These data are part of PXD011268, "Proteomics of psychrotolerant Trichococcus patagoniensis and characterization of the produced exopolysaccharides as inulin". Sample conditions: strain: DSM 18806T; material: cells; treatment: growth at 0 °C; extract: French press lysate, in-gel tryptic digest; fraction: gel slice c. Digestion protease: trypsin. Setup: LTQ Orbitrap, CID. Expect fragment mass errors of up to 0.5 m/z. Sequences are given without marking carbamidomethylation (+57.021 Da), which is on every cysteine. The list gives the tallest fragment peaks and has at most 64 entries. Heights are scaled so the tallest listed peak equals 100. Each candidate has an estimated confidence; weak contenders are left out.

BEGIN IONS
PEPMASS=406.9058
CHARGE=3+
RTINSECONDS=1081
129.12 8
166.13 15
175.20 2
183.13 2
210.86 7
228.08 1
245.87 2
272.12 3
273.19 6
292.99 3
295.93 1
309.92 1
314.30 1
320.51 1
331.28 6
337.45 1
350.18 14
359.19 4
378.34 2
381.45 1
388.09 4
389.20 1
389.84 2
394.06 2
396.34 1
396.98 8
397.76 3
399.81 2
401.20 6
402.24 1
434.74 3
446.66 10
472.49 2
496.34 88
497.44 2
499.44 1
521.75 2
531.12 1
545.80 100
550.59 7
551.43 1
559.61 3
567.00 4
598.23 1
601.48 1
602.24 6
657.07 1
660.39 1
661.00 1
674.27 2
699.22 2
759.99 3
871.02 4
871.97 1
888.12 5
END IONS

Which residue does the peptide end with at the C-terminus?
Arginine, R.

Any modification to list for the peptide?
None.

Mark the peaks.
y1 at 175.20 | y2++ at 166.13 | y8++ at 496.34 | y3 or y7++ at 446.66 | p-H2O+++ at 401.20

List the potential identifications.
KVVAFEVDRR
Estimated probability: 99%

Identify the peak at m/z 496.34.
The signal at m/z 496.34 is annotated y8++: the last 8 residues (VAFEVDRR), charge 2+.

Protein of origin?
Ribosomal RNA small subunit methyltransferase A (rsmA, A0A2T5IPB5), residues 77 to 86.

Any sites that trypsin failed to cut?
2 found, after K1 and R9.